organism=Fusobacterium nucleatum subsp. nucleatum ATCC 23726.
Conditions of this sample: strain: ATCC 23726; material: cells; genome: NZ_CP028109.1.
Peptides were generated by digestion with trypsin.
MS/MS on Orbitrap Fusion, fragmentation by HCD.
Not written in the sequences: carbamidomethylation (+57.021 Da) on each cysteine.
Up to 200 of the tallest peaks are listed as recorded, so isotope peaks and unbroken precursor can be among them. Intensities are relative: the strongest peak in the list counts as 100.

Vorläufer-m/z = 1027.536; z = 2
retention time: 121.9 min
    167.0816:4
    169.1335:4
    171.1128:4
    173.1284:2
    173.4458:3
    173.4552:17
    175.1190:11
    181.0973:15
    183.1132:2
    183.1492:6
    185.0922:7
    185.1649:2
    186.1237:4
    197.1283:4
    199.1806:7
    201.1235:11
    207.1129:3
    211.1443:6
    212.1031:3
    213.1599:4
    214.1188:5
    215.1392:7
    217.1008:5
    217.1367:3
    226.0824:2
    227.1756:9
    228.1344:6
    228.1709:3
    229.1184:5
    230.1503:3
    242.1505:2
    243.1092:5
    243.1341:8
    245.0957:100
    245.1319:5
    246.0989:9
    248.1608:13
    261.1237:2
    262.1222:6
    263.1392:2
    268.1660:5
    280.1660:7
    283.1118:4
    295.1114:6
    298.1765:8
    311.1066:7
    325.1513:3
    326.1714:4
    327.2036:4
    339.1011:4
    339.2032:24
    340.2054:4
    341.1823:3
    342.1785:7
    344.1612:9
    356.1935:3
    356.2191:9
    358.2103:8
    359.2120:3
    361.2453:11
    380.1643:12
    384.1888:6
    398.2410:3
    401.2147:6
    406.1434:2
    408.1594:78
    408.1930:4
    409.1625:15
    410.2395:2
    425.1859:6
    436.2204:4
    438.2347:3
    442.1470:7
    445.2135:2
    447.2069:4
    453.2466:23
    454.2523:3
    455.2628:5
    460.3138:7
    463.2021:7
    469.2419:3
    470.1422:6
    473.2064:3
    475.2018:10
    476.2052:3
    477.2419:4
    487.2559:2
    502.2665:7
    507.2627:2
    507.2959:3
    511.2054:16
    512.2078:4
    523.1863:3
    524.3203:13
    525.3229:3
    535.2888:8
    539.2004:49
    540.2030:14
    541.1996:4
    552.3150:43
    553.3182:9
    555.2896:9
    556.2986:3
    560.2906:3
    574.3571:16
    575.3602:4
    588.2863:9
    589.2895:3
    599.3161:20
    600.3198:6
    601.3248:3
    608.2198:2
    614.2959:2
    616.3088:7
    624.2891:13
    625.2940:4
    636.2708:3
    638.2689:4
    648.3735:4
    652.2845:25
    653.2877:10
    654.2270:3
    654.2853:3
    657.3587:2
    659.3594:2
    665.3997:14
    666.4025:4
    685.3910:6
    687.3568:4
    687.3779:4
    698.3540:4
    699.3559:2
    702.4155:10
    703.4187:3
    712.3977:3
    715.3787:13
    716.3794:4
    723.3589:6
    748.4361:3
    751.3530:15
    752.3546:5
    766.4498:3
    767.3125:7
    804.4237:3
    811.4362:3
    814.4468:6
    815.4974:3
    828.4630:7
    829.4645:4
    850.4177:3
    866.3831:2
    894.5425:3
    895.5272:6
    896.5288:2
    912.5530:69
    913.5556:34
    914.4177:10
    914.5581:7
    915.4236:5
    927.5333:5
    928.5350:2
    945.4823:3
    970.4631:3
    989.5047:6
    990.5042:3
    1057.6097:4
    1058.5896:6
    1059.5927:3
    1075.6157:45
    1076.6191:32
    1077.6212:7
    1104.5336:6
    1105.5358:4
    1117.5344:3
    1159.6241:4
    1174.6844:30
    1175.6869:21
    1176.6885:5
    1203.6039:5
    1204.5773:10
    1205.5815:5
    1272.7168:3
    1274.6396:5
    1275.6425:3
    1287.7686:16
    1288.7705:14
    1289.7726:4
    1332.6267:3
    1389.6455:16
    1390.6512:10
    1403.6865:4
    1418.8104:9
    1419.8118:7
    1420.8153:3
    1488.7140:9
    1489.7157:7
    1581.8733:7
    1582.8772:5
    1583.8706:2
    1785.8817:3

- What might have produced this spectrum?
  DIPM[+15.9949]YMIVYPLQNVITK [confident, 98%]

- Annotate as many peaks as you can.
  201.1235 (a2), 229.1184 (b2), 230.1503 (y2-H2O), 248.1608 (y2), 298.1765 (a3), 326.1714 (b3), 327.2036 (int(NVI)), 339.2032 (int(PLQ)), 340.2054 (int(PLQ) isotope), 342.1785 (int(QNV)), 356.1935 (int(LQN)), 361.2453 (y3), 408.1594 (int(PM[+15.9949]Y)), 408.1930 (int(YMI)), 409.1625 (int(PM[+15.9949]Y) isotope), 442.1470 (int(M[+15.9949]YM)), 445.2135 (a4), 453.2466 (int(PLQN)), 454.2523 (int(PLQN) isotope), 455.2628 (int(LQNV)), 460.3138 (y4), 473.2064 (b4), 502.2665 (int(YPLQ)), 507.2627 (int(YMIV)), 539.2004 (int(PM[+15.9949]YM)), 540.2030 (int(PM[+15.9949]YM) isotope), 552.3150 (int(PLQNV)), 553.3182 (int(PLQNV) isotope), 574.3571 (y5), 575.3602 (y5 isotope), 636.2708 (b5), 652.2845 (int(PM[+15.9949]YMI)), 653.2877 (int(PM[+15.9949]YMI) isotope), 654.2853 (int(PM[+15.9949]YMI) 2nd isotope), 665.3997 (int(PLQNVI)), 666.4025 (int(PLQNVI) isotope), 685.3910 (y6-NH3), 702.4155 (y6), 703.4187 (y6 isotope), 751.3530 (int(PM[+15.9949]YMIV)), 752.3546 (int(PM[+15.9949]YMIV) isotope), 767.3125 (b6), 815.4974 (y7), 894.5425 (y8-H2O), 895.5272 (y8-NH3), 896.5288 (y8-NH3 isotope), 912.5530 (y8), 913.5556 (y8 isotope), 914.5581 (y8 2nd isotope), 1057.6097 (y9-H2O), 1058.5896 (y9-NH3), 1059.5927 (y9-NH3 isotope), 1075.6157 (y9), 1076.6191 (y9 isotope), 1077.6212 (y9 2nd isotope), 1174.6844 (y10), 1175.6869 (y10 isotope), 1176.6885 (y10 2nd isotope), 1287.7686 (y11), 1288.7705 (y11 isotope), 1289.7726 (y11 2nd isotope), 1418.8104 (y12), 1419.8118 (y12 isotope), 1420.8153 (y12 2nd isotope), 1581.8733 (y13), 1582.8772 (y13 isotope), 1583.8706 (y13 2nd isotope)

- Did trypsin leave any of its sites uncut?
  No, none.

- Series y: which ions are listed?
  y2, y3, y4, y5, y6, y7, y8, y9, y10, y11, y12 and y13.

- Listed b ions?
  b2, b3, b4, b5 and b6.

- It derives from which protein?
  ABC transporter, substrate-binding protein, family 5 (oppA3, D5RBV3), residues 472 to 488.